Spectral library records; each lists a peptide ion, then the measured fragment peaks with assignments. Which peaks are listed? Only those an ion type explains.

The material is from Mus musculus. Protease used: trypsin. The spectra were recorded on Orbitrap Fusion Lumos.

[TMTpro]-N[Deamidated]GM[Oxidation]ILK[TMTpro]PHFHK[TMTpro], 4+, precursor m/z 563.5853
110.071	26	immonium H
120.081	20	immonium F
294.693	14	y2^2
305.214	43	intact tag
420.241	31	b1
451.319	100	y1
477.262	10	b2
560.299	9	b3-64
588.378	45	y2
624.297	13	b3
673.382	15	b4-64
735.446	28	y3
737.381	10	b4
969.557	34	y5
1218.768	45	b6-64
1282.766	17	b6
Assignment confidence: very strong

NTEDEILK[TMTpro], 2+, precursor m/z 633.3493
188.103	16	a2
198.087	11	b2-18
199.071	11	b2-17
216.098	26	b2
227.066	6	int ED-18
245.077	15	int ED
305.214	30	intact tag
327.130	10	b3-18
328.114	9	b3-17
346.124	7	int TED
356.109	8	int EDE-18
374.119	7	int EDE
442.156	7	b4-18
443.140	7	b4-17
451.320	100	y1
460.167	9	b4
564.404	90	y2
576.331	13	y7^2
589.210	7	b5
677.488	19	y3
788.519	6	y4-18
806.529	10	y4
921.556	9	y5
Assignment confidence: very strong

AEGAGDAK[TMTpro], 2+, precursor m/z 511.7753
159.076	4	int EG-28
169.061	3	int EG-18
173.056	5	int GD
173.092	43	a2
186.087	10	int GAG
187.071	8	int EG
201.087	52	b2
240.098	12	b3-18
244.093	13	int AGD
258.108	74	b3
301.114	11	int GAGD
301.150	10	a4
305.214	10	intact tag
315.130	4	int EGAG
329.145	3	b4
402.730	7	y6-18^2
451.320	100	y1
522.357	96	y2
619.373	3	y3-18
637.383	32	y3
676.394	7	y4-18
694.405	75	y4
765.442	10	y5
822.463	20	y6
Assignment confidence: very strong